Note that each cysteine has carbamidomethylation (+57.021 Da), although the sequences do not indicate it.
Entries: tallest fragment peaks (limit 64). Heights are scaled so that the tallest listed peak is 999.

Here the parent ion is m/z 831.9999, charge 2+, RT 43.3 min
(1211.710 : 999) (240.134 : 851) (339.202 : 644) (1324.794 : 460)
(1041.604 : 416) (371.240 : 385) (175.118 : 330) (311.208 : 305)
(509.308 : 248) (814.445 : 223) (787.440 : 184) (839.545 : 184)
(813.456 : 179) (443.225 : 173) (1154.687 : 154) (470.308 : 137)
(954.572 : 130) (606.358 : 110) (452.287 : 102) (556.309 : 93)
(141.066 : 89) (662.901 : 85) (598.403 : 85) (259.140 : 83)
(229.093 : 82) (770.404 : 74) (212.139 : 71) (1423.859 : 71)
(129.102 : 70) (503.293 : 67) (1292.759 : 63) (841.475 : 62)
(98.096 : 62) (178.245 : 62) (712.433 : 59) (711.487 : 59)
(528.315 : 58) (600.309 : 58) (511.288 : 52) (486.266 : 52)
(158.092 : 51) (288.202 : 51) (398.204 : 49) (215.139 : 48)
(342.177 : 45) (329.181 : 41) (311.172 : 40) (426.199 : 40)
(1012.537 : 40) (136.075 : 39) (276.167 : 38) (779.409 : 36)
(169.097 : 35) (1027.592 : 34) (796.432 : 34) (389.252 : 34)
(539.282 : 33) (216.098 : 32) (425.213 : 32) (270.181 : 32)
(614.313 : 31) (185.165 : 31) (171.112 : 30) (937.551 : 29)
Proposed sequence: [+26.0157]-GGVVIGISDQLKVPVR
Estimated confidence: high
Alternatives: none close
Error: +1.4 ppm; Matched intensity: 72%; Bond coverage: 13 of 15; Observed mass: 1661.985 Da; Residues the ladder does not order: G1-G2, P14-V15
Matched peaks: y11 at 1211.710, b3 at 240.134, b4 at 339.202, y12 at 1324.794, y9 at 1041.604, y3 at 371.240, y1 at 175.118, a4 at 311.208, b6 at 509.308, y7 at 839.545, y10 at 1154.687, y4 at 470.308, y8 at 954.572, y11(2+) at 606.358, b5 at 452.287, b2 at 141.066, y12(2+) at 662.901, y5 at 598.403, a3 at 212.139, y13 at 1423.859, b13 at 1292.759, y13(2+) at 712.433, y6 at 711.487, y1-NH3 at 158.092, internal VIG at 270.181, internal IG at 171.112, y8-NH3 at 937.551

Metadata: Species sampled: Prevotella intermedia ATCC 25611 = DSM 20706. The sample: strain: ATCC 25611; medium: brain-heart infusion and tryptic soy broth with hemin, vitamin K and cysteine; time: 24 h growth. Proteolysis was carried out with trypsin. Spectrometer: Orbitrap Fusion Lumos.